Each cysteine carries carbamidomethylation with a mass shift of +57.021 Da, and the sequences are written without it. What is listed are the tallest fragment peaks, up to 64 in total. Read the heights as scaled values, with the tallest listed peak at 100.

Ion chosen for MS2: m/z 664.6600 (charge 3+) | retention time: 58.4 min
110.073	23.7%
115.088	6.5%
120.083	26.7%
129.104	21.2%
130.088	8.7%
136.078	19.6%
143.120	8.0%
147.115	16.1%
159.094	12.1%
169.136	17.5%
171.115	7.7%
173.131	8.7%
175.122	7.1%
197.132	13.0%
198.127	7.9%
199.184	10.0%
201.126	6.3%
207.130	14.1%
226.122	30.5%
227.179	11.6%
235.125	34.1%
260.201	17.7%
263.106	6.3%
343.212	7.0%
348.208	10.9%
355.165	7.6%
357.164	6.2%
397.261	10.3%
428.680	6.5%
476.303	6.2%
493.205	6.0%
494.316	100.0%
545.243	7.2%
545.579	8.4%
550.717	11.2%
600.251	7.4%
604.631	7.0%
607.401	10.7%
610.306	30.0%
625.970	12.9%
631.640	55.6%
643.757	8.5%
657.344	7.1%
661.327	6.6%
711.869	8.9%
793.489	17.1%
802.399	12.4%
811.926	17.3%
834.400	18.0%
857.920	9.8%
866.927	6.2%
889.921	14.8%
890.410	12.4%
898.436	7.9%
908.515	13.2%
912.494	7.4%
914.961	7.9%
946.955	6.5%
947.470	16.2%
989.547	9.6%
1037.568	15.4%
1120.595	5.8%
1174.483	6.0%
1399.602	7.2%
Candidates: {"VPQMSQHM[Oxidation]EDWIPHLK": "probable", "VPQM[Oxidation]SQHMEDWIPHLK": "outside chance"}
The fragments leave the site open.
PTMs: oxidation on M8; Intensity explained: 50%; Order not shown by the fragments: M4-Q6, H7-E9
Fragment ions, assuming the first: 110.073 is immonium H; 129.104 is y1-H2O; 130.088 is y1-NH3; 147.115 is y1; 159.094 is immonium W; 169.136 is a2; 197.132 is b2; 260.201 is y2; 348.208 is internal IPH; 357.164 is internal PQM; 397.261 is y3; 476.303 is y4-H2O; 494.316 is y4; 600.251 is b10²⁺; 607.401 is y5; 631.640 is y15³⁺; 661.327 is y10²⁺; 793.489 is y6; 802.399 is y13-CH4SO²⁺; 834.400 is y13²⁺; 889.921 is y14-NH3²⁺; 898.436 is y14²⁺; 908.515 is y7; 914.961 is y15-CH4SO²⁺; 946.955 is y15²⁺; 1120.595 is y9-CH4SO

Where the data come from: The specimen is from Homo sapiens. Method used for fragmentation: HCD.